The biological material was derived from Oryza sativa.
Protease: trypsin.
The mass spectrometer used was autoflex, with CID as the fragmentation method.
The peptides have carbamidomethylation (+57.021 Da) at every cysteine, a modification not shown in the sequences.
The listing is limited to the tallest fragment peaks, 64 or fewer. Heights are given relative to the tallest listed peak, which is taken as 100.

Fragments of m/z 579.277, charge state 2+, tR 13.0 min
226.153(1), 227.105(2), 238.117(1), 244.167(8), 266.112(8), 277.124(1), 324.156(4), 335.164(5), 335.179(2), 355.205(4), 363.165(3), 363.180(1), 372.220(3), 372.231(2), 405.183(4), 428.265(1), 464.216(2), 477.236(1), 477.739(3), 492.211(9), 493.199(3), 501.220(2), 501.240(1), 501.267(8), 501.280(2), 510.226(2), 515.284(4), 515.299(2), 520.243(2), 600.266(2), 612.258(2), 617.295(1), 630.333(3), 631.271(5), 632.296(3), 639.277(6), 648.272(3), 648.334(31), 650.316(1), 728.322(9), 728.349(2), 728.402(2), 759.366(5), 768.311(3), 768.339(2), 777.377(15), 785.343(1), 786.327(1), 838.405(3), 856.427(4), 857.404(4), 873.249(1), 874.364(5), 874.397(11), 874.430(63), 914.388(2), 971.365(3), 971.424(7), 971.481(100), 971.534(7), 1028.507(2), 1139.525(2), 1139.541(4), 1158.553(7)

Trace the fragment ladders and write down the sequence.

Precursor m/z = 579.277, charge = 2+, neutral mass = 1156.539 Da.

y-ion series, C-terminus onward, starting at 19.018 (water plus a proton):
y2 244.167: +225.149 = possibly K + P
y3 372.220: +128.053 = Q
y4 501.267: +129.047 = E
y5 648.334: +147.067 = F
y6 777.377: +129.043 = E
y7 874.430: +97.053 = P
y8 971.481: +97.051 = P
y9 1028.507: +57.026 = G
Interval from the last y ion to the full peptide (MH+): 129.04 = E

Reading from the N-terminal end, the b series starts at a proton (1.007):
b(n) 786.327: +785.320 = an unassigned stretch
b(n) 914.388: +128.061 = Q
Remaining mass between the last b ion and MH+ - H2O: 225.15 = possibly K + P

What the steps support is EGPPEFEQ<225.149>; they leave the rest open.

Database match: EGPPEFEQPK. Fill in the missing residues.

PK accounts for the 225.149 gap (calc. 225.148).
Total: 1156.540 Da calculated, 1156.539 Da from the precursor.

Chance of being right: 0.99
Identified fragments: 226.153 y2-H2O+; 227.105 int PE; 244.167 y2+; 266.112 b3-H2O+; 324.156 int PPE; 363.165 b4-H2O+; 372.220 y3+; 477.236 y8-H2O++; 492.211 b5-H2O+; 501.267 y4+; 600.266 int PPEFE; 631.271 int PEFEQ; 639.277 b6-H2O+; 648.334 y5+; 728.322 int PPEFEQ; 759.366 y6-H2O+; 777.377 y6+; 786.327 b7+; 856.427 y7-H2O+; 857.404 y7-NH3+; 874.430 y7+; 914.388 b8+; 971.481 y8+; 1028.507 y9+